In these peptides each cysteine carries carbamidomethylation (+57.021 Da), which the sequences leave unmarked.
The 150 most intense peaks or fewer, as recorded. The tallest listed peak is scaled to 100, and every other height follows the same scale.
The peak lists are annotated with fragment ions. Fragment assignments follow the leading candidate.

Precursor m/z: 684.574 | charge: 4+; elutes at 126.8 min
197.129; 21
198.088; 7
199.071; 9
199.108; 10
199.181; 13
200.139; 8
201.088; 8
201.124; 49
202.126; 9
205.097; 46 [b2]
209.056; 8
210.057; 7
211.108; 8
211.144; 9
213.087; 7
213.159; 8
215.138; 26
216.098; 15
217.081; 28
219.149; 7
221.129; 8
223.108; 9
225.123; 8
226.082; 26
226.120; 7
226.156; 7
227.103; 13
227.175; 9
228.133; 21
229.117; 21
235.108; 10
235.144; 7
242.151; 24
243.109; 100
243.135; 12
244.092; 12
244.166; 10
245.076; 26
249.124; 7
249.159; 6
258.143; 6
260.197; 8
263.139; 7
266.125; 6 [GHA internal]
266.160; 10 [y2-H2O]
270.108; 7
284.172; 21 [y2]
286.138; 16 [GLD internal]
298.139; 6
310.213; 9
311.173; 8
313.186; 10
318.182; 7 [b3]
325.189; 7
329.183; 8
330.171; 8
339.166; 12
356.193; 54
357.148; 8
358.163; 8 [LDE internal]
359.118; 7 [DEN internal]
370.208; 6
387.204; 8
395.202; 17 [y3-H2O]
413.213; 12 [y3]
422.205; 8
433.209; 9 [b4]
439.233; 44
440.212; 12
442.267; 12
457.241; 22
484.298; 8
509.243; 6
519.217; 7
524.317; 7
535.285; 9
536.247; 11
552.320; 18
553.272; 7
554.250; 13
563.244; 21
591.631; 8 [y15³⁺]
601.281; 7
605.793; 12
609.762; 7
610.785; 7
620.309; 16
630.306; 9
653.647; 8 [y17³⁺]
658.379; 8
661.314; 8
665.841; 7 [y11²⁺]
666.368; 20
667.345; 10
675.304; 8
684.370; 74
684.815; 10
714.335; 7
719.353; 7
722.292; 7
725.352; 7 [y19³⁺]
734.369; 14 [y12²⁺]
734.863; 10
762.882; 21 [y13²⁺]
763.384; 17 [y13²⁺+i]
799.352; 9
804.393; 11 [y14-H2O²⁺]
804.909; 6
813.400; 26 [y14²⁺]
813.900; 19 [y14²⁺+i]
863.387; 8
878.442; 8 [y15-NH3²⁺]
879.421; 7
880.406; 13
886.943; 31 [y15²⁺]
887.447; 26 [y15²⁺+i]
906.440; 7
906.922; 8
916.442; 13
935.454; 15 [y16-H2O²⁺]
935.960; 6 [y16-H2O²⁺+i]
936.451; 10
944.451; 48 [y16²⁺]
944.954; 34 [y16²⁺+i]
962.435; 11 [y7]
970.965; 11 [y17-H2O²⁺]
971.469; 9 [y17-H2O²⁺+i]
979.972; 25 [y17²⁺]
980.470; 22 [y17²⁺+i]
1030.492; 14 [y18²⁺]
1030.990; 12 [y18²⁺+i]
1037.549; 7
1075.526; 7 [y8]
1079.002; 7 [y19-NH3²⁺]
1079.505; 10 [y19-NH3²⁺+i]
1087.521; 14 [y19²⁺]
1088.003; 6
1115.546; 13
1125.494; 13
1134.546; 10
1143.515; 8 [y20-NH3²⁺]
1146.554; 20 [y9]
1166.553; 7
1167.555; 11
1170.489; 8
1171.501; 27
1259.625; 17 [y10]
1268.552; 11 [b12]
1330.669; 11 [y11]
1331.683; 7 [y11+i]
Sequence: FGLDENTADFTGHALALYRDDEHK
P(correct): 0.99
Molecular formula: C120H175N33O41; Calculated mass: 2734.2623 Da; Bonds covered: 18 of 23; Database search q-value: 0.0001; Source protein: Rab GDP dissociation inhibitor (gdi-1, Q2V4S2); Species: Caenorhabditis elegans; Precursor neutral mass: 2734.267 Da; Order not fixed by the main ion series: F1-G2, Y18-D21, H23-K24

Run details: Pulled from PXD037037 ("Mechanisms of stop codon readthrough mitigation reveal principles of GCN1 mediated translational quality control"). The study covers Caenorhabditis elegans and Homo sapiens. For digestion, trypsin was used. Precursors were fragmented using HCD; instrument: Q Exactive HF.